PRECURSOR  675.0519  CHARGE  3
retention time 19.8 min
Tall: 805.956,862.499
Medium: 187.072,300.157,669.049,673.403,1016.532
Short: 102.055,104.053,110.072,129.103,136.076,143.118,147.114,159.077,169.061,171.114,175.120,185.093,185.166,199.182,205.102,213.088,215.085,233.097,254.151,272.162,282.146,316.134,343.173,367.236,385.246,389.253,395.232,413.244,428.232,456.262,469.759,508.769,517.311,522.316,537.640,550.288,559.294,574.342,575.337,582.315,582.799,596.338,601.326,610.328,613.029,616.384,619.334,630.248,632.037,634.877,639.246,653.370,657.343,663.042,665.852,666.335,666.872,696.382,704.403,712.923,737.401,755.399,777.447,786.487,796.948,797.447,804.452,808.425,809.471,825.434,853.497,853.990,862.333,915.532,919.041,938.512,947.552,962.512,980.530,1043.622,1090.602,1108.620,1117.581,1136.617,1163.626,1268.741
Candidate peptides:
- EGIIGERPQKEIGVQTIR	99%
Formula: C87H151N27O28 | Precursor error: +5.8 ppm | Share of listed intensity explained: 75% | Bonds covered: 15 of 17 | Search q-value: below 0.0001 | From protein: 4-hydroxy-tetrahydrodipicolinate reductase (dapB, Q72BM6) | Position in protein: 185-202 | Protein's organism: Nitratidesulfovibrio vulgaris | Precursor neutral mass: 2022.134 Da
Interpreted peaks:
ion	m/z
y1+	175.120
y3+	389.253
y4+	517.311
y5+	616.384
y6+	673.403
y7+	786.487
y8+	915.532
y9+	1043.622
y9++	522.316
y11+	1268.741
y11++	634.877
y12++	712.923
y13++	777.447
y14++	805.956
y15++	862.499
y15+++	575.337
y16++	919.041
y16+++	613.029
y17++	947.552
y17+++	632.037
b2+	187.072
b3+	300.157
b4+	413.244
b9+	980.530
b10+	1108.620
b11++	619.334
y14-H2O++	796.948
y14-NH3++	797.447
y15-H2O++	853.497
y15-NH3++	853.990
b2-H2O+	169.061
b3-H2O+	282.146
b4-H2O+	395.232
b7-H2O+	737.401
b9-H2O+	962.512
b10-H2O+	1090.602
b11-H2O++	610.328
b12-H2O++	666.872
a1+	102.055
a2+	159.077
a3+	272.162
a4+	385.246
parent-H2O+++	669.049
internal GI-CO	143.118
internal GI	171.114
internal GER	343.173
internal IGER	456.262
internal PQKEIG	653.370

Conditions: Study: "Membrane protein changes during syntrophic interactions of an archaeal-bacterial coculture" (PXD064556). Species in the dataset: Nitratidesulfovibrio vulgaris str. Hildenborough and Methanococcus maripaludis S2. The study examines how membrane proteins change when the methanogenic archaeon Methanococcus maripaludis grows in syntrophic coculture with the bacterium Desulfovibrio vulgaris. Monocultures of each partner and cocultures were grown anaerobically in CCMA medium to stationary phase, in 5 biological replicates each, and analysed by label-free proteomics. Recorded for this sample: material: whole cells; medium: CCMA medium, anaerobic, 37 °C; time: stationary phase. The protease used was trypsin. MS/MS on Orbitrap Exploris 480, fragmentation by HCD.